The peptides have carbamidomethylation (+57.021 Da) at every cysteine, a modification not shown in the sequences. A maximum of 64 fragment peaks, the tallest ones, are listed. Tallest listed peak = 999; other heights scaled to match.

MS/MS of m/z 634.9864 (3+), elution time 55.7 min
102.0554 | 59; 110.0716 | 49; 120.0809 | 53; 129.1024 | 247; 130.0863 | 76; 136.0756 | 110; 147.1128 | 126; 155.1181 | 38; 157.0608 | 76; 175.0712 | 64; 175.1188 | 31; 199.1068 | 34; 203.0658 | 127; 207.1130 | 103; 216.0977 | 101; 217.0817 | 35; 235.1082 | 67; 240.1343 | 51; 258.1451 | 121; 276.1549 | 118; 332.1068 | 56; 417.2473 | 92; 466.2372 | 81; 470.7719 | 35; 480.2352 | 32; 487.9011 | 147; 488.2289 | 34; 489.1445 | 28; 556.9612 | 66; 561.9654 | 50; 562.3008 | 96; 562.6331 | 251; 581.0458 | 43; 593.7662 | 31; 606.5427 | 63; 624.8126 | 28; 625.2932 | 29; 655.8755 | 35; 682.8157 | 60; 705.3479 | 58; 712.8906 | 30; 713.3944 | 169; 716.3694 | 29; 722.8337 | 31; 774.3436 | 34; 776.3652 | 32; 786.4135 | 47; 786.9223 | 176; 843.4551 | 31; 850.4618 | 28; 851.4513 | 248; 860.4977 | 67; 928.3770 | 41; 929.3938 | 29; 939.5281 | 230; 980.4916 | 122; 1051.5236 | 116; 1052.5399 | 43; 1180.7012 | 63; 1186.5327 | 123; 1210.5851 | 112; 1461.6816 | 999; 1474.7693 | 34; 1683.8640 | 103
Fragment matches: y1 (147.1128), y8 (939.5281), y10 (1180.7012), y12^2+ (712.8906), y13^2+ (786.4135), b2 (203.0658), b3 (332.1068), y1-H2O (129.1024), y1-NH3 (130.0863), y14-NH3 (1683.8640), a2 (175.0712), E immonium (102.0554), F immonium (120.0809)
Proposed peptides:
1) SDEFDELKPELERPAK 90%
Modifications: none; Calculated monoisotopic mass: 1901.9371 Da; Error: +0.2 ppm; Matched intensity: 22%; Backbone bonds with an ion: 6 of 15; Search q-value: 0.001; Precursor neutral mass: 1901.937 Da

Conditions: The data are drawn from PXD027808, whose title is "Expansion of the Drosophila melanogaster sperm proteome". The biological material was derived from Drosophila melanogaster. Sample details: strain: w1118; material: sperm from seminal vesicles; time: 7 days old; medium: cornmeal medium. Protein digestion was performed with trypsin. Note that the instrument was Q Exactive.